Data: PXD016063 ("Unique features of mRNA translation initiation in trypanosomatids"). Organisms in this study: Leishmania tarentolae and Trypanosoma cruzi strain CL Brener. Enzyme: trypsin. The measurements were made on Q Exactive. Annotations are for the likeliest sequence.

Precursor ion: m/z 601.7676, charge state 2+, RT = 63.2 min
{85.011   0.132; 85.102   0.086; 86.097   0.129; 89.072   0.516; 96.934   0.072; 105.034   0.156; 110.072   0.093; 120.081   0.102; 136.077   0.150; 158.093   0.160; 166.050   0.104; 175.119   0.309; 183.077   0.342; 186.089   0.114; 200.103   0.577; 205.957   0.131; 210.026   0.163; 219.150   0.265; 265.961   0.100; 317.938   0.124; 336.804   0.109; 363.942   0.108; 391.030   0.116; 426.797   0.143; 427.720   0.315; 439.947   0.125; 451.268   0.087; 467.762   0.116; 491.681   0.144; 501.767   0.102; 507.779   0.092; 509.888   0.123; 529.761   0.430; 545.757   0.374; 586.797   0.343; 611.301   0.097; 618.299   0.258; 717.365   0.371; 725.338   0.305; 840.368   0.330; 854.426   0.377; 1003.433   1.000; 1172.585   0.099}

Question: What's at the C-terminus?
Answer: Arginine (R).

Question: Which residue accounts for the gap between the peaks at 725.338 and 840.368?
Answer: The peaks are 115.030 apart, matching aspartate (D) with residue mass 115.027.

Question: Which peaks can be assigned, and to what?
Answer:
* 175.119 = y(1) +R
* 451.268 = y(3) +YI
* 611.301 = y(4) +C(+57.02)
* 725.338 = y(5) +N
* 840.368 = y(6) +D
* 1003.433 = y(7) +Y
* 200.103 = b(2) +AQ
* 158.093 = y(1)-NH3
* 183.077 = b(2)-NH3
* 86.097 = Imm-L/I
* 136.077 = Imm-Y

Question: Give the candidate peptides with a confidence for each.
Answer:
1) AQYDNC(+57.02)YIR | confident, 99%

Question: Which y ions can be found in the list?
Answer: y1, y3, y4, y5, y6 and y7.

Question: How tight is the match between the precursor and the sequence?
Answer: Computed m/z 601.7666, giving +1.7 ppm error.